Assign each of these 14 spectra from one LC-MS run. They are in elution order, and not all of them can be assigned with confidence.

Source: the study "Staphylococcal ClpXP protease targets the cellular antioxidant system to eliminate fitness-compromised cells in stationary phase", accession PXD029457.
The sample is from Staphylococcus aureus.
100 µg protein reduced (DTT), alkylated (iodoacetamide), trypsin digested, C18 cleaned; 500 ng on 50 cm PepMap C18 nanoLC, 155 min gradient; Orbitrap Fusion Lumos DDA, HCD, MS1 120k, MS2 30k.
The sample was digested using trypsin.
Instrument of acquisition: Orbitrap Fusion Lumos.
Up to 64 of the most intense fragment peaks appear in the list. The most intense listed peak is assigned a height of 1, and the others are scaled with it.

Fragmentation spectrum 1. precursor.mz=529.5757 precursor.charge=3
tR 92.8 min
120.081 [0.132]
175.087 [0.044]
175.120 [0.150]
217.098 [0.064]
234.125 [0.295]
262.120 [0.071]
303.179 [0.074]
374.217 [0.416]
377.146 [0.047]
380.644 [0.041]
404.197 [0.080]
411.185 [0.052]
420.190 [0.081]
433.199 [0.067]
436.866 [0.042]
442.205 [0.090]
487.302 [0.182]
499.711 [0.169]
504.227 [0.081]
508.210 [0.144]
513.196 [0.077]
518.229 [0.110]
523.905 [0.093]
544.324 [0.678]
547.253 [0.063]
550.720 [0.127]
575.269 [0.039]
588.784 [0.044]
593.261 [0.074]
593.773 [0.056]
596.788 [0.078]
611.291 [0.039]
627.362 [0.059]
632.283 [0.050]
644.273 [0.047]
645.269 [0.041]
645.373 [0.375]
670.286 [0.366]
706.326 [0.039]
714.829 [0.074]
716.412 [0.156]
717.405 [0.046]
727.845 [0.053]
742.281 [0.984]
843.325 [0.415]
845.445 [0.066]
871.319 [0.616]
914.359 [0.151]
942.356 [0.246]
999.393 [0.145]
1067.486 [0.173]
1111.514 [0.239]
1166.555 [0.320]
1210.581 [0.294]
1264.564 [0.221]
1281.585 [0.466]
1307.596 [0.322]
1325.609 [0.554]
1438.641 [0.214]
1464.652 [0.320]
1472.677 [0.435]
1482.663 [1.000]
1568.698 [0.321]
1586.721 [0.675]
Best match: NFDVLDEATGLAQR plus a calcium ion in place of two protons (+37.947 Da), site not determined
P(correct): 90%
Peak labels:
742.281: b6+
544.324: y5+
1586.721: precursor+
871.319: b7+
1325.609: y12+
1472.677: y13+
374.217: y3+
843.325: a7+
645.373: y6+
1307.596: y12-H2O+
234.125: a2+
1210.581: y11+
942.356: b8+
1111.514: y10+
487.302: y4+
716.412: y7+
914.359: a8+
175.120: y1+
120.081: imm. F
523.905: precursor-NH3+++
404.197: y11+++
596.788: y11-H2O++
303.179: y2+
262.120: b2+
845.445: y8+
547.253: y10-H2O++
627.362: y6-H2O+
727.845: y13-H2O++
377.146: b3+

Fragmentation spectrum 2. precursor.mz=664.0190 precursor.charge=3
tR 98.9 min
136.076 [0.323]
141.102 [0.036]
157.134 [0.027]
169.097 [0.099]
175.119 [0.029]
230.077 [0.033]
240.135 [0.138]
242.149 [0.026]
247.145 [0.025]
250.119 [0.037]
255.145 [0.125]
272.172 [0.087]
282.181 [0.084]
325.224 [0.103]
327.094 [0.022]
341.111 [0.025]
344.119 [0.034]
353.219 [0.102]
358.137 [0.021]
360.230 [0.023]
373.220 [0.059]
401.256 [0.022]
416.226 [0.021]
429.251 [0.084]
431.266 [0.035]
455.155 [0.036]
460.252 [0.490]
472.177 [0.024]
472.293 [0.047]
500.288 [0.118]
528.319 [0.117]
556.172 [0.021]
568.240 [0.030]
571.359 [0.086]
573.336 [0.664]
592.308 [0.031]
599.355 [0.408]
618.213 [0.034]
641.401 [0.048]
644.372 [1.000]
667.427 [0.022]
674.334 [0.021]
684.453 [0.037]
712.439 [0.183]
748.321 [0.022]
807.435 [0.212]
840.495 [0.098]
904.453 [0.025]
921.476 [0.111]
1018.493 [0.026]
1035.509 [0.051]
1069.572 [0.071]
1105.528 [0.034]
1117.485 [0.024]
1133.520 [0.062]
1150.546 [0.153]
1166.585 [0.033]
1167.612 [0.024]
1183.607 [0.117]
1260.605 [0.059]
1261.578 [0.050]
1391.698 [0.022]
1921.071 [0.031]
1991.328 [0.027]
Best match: APAIFVIQN[Deamidated]NNYAISTPR
P(correct): 95%
Calculated mass: 1989.0320 Da
Order not fixed by the main ion series: A1-P2, N9-N10
Peak labels:
644.372: y6+
573.336: y5+
460.252: y4+
599.355: b6+
136.076: imm. Y
807.435: y7+
712.439: b7+
1150.546: y10+
240.135: b3+
255.145: y2-NH3+
500.288: b5+
528.319: internal PAIFV
1183.607: b11+
921.476: y8+
325.224: a4+
353.219: b4+
169.097: b2+
840.495: b8+
272.172: y2+
571.359: a6+
282.181: internal PAI
429.251: internal PAIF
1069.572: b10+
1133.520: y10-NH3+
1260.605: y11-H2O+
373.220: y3+
1261.578: y11-NH3+
641.401: internal PAIFVI
472.293: a5+
141.102: a2+
431.266: internal AIFV
344.119: internal N[Deamidated]NN
1166.585: b11-NH3+
230.077: internal N[Deamidated]N
175.119: y1+
1018.493: y9-NH3+
242.149: internal IQ
247.145: internal FV
904.453: y8-NH3+
472.177: internal QN[Deamidated]NN
360.230: internal IFV
1391.698: y12+
358.137: internal QN[Deamidated]N

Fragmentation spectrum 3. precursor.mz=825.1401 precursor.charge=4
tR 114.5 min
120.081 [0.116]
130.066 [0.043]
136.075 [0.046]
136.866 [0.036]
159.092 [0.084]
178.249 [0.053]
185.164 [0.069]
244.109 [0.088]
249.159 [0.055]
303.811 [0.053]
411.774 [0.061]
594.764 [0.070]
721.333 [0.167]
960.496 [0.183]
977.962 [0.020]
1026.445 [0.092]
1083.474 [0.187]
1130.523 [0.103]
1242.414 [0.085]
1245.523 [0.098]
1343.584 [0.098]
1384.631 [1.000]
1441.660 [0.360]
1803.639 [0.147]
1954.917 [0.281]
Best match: TIHEGTGAGSDFLGWVDLPVDYD[Carbamidomethyl]KEEFSR
P(correct): 10%
Other possibilities: TIHEGTGAGSDFLGWVDLPVDYDKE[Carbamidomethyl]EFSR, probability 10%; TIHEGTGAGSDFLGWVDLPVDYDKEE[Carbamidomethyl]FSR, probability 10%; other, probability 70%
Peak labels for the leading candidate:
1441.660: y11+
1954.917: y15+
721.333: y11++
120.081: imm. F
1026.445: b11+
159.092: imm. W
136.075: imm. Y
977.962: y15++

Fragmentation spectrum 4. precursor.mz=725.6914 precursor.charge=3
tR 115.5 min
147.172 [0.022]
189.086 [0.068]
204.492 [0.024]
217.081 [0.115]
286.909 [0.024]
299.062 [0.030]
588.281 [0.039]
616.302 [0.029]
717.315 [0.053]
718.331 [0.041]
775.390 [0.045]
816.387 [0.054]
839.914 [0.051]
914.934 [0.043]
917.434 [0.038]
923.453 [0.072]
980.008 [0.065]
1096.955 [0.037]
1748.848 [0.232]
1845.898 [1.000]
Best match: SELPAEINEQLIVEYYSR with a sodium ion in place of a proton (+21.982 Da); the site is not settled
P(correct): 40%
Other possibilities: other, probability 60%
Peak labels:
1845.898: y15+
1748.848: y14+
217.081: b2+
923.453: y15++
189.086: a2+
980.008: y16++
816.387: y6+
717.315: y5+
914.934: y15-NH3++
718.331: y11++
588.281: y4+

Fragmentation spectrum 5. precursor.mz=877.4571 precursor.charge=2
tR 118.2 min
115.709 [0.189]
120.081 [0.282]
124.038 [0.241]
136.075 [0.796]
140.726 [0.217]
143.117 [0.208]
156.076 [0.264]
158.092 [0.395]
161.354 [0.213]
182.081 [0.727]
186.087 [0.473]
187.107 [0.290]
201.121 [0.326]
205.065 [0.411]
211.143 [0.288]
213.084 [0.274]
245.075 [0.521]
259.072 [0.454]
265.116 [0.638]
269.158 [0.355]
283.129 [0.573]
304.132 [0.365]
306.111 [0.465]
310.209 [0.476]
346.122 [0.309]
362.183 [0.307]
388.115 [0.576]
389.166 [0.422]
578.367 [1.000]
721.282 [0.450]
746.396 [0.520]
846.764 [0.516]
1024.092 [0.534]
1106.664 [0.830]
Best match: EM[Oxidation]EEIGLSTGLPLVLH
P(correct): 80%
Other possibilities: other, probability 20%
Peak labels:
578.367: y5+
1106.664: y11+
388.115: b3-H2O+
259.072: b2-H2O+
269.158: y2+
156.076: y1+

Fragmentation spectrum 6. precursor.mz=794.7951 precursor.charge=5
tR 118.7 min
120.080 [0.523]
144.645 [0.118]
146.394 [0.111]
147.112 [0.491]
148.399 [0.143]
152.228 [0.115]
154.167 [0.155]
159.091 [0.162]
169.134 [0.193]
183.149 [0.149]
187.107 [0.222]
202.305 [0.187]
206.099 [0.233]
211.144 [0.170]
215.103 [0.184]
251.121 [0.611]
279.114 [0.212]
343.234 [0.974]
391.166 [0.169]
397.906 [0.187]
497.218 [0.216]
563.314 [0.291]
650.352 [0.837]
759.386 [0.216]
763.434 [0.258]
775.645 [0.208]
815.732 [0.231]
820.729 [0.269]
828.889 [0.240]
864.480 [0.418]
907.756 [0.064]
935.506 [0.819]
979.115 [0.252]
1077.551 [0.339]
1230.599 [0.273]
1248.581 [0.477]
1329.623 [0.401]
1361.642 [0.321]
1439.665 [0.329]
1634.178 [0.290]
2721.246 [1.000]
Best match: MFSTGNHPVEM[Oxidation]LLPLHHLMEAGFDVDVATLSGYPVK picked at isotope +1
P(correct): 65%
Other possibilities: MFSTGNHPVEMLLPLHHLM[Oxidation]EAGFDVDVATLSGYPVK picked at isotope +1, probability 20%; other, probability 15%
Peak labels for the leading candidate:
2721.246: b24+
343.234: y3+
650.352: y6+
935.506: y9+
251.121: a2+
120.080: imm. F
147.112: y1+
864.480: y8+
563.314: y5+
763.434: y7+
979.115: b26+++
187.107: internal DV-CO
279.114: b2+
215.103: internal DV
211.144: internal LP
183.149: internal LP-CO
907.756: b24+++

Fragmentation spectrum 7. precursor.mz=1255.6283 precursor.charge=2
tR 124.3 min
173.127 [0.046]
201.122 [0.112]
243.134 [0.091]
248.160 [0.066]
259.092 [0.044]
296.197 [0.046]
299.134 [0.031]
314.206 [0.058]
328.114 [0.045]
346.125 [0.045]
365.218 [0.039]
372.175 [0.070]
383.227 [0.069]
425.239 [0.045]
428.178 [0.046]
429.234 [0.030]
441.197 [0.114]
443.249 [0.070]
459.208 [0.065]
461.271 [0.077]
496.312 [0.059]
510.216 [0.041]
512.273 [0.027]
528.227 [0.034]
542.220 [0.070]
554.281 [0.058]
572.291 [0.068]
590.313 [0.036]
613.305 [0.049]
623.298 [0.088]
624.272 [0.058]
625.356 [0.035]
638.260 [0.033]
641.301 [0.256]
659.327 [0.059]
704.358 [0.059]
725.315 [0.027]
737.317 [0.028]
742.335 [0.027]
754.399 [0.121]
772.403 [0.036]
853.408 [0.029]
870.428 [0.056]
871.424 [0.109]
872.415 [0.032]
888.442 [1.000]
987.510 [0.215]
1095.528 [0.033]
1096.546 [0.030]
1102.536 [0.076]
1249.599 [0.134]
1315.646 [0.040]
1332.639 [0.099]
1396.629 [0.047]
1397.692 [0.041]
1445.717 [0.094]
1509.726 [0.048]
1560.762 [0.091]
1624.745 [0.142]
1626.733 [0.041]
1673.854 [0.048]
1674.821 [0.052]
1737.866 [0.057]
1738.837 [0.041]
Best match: SIIEESLIDIM[Oxidation]FDVPSNENVTK picked at isotope +1
P(correct): 99%
Calculated mass: 2508.2305 Da
Order not fixed by the main ion series: S1-I2, P15-S16, N19-V20, T21-K22
Peak labels:
888.442: y8+
987.510: y9+
1624.745: y14+
1249.599: y11+
754.399: b7-H2O+
201.122: b2+
871.424: y8-NH3+
1332.639: y12-CH4SO+
1445.717: y13-CH4SO+
243.134: internal IE
461.271: y4+
1102.536: y10+
443.249: b4+
542.220: internal PSNEN
372.175: internal IEE
572.291: b5+
248.160: y2+
459.208: internal IEES
659.327: b6+
704.358: y6+
554.281: b5-H2O+
314.206: b3+
870.428: y8-H2O+
1509.726: y13+
1396.629: y12+
173.127: a2+
428.178: internal PSNE
296.197: b3-H2O+
346.125: internal EES
328.114: internal EES-H2O
425.239: b4-H2O+
259.092: internal EE
772.403: b7+
590.313: y5+
299.134: internal PSN
429.234: internal SLID

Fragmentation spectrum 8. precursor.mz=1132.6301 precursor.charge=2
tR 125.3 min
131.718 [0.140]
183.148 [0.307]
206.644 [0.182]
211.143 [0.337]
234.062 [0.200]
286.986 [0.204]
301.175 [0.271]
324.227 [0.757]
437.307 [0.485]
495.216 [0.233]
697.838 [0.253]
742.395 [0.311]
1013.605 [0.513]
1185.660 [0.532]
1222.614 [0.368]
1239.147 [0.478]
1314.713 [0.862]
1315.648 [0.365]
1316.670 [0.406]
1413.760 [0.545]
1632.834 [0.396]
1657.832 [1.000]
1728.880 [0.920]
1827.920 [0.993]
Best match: PILIVADEVEGDALTNIVLNR
P(correct): 90%
Calculated mass: 2263.2424 Da
Order not fixed by the main ion series: P1-I2, D7-E8, G11-D12, A13-R21
Peak labels:
1657.832: y15+
1827.920: y17+
1728.880: y16+
1314.713: y12+
324.227: b3+
1413.760: y13+
1185.660: y11+
1013.605: y9+
437.307: b4+
1632.834: b16-H2O+
211.143: b2+
183.148: a2+

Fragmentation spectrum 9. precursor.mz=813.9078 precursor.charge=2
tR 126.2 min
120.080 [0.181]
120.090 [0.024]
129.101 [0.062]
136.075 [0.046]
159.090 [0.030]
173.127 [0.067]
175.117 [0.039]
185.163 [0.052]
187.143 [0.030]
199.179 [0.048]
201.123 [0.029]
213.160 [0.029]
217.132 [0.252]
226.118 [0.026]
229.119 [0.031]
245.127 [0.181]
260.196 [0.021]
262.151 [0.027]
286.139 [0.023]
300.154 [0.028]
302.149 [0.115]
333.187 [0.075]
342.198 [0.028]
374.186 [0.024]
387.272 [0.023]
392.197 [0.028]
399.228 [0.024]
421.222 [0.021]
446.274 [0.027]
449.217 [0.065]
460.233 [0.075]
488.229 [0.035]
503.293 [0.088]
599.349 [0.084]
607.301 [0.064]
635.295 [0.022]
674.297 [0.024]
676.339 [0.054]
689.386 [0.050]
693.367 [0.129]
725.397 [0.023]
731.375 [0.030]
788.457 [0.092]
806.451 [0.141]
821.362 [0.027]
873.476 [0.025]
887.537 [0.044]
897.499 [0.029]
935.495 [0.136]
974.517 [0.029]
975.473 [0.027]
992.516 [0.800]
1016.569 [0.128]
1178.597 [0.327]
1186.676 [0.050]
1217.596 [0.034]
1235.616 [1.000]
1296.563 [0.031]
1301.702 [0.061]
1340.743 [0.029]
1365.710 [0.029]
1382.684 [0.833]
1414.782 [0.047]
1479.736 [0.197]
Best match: FPFGWGELW[Trp->Kynurenin]GIASR
P(correct): 90%
Calculated mass: 1625.7991 Da
Order not fixed by the main ion series: none
Peak labels:
1235.616: y11+
1382.684: y12+
992.516: y9+
1178.597: y10+
217.132: a2+
1479.736: y13+
245.127: b2+
120.080: imm. F
806.451: y7+
935.495: y8+
693.367: y6+
302.149: internal PFG
503.293: y5+
333.187: y3+
449.217: b4+
607.301: a5+
676.339: y6-NH3+
175.117: y1+
488.229: internal PFGW
1217.596: y11-H2O+
159.090: imm. W
392.197: b3+
300.154: internal GEL
262.151: y2+
446.274: y4+
821.362: b7+
374.186: b3-H2O+
674.297: internal PFGWGE
635.295: b5+
421.222: a4+

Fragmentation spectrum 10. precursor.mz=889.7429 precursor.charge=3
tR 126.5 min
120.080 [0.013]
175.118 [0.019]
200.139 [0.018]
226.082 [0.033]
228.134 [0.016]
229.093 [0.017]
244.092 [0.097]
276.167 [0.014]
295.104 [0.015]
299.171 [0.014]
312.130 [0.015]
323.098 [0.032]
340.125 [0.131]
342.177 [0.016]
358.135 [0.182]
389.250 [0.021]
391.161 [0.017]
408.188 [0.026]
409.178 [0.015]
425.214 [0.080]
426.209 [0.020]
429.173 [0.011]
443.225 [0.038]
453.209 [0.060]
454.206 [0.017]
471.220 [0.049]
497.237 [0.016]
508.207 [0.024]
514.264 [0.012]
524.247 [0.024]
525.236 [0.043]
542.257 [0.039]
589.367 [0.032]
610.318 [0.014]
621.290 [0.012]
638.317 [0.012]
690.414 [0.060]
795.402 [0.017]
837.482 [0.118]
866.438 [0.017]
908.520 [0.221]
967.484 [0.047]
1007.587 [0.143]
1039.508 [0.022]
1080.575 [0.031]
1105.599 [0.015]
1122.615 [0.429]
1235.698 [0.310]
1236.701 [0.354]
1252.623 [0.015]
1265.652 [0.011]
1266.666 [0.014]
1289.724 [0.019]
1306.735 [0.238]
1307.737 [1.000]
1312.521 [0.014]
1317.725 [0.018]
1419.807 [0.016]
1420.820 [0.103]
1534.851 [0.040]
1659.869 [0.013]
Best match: FETVM[Oxidation]NDDFNTANAITAWYDLAK picked at isotope +1
P(correct): 60%
Other possibilities: other, probability 40%
Peak labels:
425.214: y7-NH3++
967.484: y8+
1080.575: y9+
200.139: y2-H2O+
795.402: y6+
866.438: y7+
1266.666: y11+ M+1
1312.521: b11-H2O+
120.080: imm. F
1265.652: y11+

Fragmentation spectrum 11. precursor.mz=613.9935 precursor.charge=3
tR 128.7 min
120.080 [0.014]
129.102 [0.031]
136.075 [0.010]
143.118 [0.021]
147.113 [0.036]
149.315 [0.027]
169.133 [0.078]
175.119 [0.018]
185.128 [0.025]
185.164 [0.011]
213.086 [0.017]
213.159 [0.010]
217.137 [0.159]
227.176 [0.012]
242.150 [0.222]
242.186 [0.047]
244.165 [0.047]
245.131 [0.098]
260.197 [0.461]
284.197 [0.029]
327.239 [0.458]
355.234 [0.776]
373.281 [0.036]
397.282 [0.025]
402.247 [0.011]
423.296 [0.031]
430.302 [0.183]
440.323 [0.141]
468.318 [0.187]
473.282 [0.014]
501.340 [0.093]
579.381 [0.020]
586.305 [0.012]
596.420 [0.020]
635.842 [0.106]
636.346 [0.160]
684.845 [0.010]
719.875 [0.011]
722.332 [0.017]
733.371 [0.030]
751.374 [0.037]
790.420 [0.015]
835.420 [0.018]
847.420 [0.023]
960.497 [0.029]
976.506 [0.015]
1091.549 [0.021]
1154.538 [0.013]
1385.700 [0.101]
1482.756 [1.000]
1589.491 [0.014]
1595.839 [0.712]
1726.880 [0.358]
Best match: no peptide assigned

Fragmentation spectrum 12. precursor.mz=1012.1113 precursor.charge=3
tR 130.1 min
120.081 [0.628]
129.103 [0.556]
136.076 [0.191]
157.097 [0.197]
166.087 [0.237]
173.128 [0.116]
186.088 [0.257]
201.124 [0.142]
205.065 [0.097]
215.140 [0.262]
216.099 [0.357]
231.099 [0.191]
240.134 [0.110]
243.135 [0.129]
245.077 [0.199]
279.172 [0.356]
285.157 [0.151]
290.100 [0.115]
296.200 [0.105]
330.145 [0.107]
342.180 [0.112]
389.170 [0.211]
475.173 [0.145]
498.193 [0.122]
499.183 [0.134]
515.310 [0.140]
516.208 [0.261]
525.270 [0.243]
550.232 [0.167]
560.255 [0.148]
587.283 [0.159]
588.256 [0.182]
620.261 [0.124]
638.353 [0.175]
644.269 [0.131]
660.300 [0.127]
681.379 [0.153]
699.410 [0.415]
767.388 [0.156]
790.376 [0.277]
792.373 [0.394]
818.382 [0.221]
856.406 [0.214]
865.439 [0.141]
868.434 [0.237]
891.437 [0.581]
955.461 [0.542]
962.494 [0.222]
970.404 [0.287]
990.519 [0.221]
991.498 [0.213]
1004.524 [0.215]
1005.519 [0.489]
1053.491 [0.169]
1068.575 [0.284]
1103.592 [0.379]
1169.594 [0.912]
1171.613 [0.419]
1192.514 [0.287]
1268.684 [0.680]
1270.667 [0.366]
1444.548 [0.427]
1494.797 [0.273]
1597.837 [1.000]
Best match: NASNESFGYTEDEIVSSDVVGM[Oxidation]TYGSLF
P(correct): 60%
Other possibilities: other, probability 40%
Peak labels:
120.081: imm. F
1444.548: b13+
279.172: y2+
970.404: b9+
516.208: b5+
186.088: b2+
166.087: y1+
136.076: imm. Y
499.183: b5-NH3+
498.193: b5-H2O+

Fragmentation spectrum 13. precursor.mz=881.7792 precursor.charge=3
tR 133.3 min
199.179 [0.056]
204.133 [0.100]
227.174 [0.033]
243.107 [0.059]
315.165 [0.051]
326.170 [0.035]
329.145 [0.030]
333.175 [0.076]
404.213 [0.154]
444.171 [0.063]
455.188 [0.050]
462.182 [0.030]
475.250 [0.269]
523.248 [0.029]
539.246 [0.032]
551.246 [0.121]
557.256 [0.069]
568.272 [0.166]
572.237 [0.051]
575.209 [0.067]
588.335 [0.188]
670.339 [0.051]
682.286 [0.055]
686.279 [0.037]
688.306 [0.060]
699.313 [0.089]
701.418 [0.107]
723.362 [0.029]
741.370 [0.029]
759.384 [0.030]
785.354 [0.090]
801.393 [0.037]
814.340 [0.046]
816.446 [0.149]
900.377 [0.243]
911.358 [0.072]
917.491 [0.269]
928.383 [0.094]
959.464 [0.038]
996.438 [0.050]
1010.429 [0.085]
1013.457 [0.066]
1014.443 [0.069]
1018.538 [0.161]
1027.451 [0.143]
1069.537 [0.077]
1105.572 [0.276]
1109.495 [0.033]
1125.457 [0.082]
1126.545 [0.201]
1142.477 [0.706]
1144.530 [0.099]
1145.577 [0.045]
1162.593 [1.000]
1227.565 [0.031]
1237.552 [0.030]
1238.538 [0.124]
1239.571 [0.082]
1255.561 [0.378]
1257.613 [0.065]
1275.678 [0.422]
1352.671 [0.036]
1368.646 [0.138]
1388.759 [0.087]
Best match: AGNPDIMDNVDIIIGSTTDIIAAEGK
P(correct): 99%
Calculated mass: 2642.3109 Da
Peptide ends: one end was not made by the enzyme
Order not fixed by the main ion series: A1-N3, P4-D5, G25-K26
Peak labels:
1162.593: y12+
1142.477: b11+
1275.678: y13+
1255.561: b12+
1105.572: y11+
475.250: y5+
917.491: y9+
588.335: y6+
568.272: b6+
1018.538: y10+
404.213: y4+
816.446: y8+
1027.451: b10+
1368.646: b13+
1238.538: b12-NH3+
551.246: b6-NH3+
701.418: y7+
204.133: y2+
928.383: b9+
699.313: b7+
1388.759: y14+
1010.429: b10-NH3+
1125.457: b11-NH3+
333.175: y3+
911.358: b9-NH3+
444.171: internal DNVD
243.107: b3+
199.179: internal II-CO
682.286: b7-NH3+
315.165: y3-H2O+
572.237: internal PDIMD
455.188: b5+
814.340: b8+
686.279: internal PDIMDN
326.170: internal PDI
227.174: internal II
1227.565: a12+
329.145: internal DNV
1237.552: b12-H2O+

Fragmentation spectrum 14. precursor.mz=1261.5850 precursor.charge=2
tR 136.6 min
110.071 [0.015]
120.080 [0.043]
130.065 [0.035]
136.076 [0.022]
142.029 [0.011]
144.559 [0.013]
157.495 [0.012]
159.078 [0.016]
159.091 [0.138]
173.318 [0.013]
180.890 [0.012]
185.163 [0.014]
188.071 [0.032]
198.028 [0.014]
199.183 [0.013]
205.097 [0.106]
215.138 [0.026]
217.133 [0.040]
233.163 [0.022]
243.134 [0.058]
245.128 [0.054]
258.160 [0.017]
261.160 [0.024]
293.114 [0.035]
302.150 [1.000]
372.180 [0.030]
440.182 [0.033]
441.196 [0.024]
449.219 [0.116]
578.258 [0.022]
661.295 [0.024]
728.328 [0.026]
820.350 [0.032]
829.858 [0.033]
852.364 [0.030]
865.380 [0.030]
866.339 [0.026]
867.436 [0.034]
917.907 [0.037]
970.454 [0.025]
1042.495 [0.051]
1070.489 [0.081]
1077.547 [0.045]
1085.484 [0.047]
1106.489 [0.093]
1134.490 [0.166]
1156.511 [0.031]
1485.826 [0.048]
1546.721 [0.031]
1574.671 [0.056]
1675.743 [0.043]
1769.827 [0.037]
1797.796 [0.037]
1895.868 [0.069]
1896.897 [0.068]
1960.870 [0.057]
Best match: IEESDM[Oxidation]YLHPDLDTWVIFPW
P(correct): 90%
Calculated mass: 2521.1512 Da
Peptide ends: one end was not made by the enzyme
Order not fixed by the main ion series: I1-E2, S4-H9, P10-D13, T14-V16
Peak labels:
302.150: y2+
1134.490: b9+
159.091: imm. W
449.219: y3+
205.097: y1+
1106.489: a9+
243.134: b2+
1960.870: b16+
1574.671: b13+
245.128: internal FP
120.080: imm. F
217.133: internal FP-CO
1797.796: b15-CH4SO+
372.180: b3+
728.328: internal PDLDTW
215.138: a2+
441.196: b4-H2O+
261.160: internal IF
233.163: internal IF-CO
136.076: imm. Y
110.071: imm. H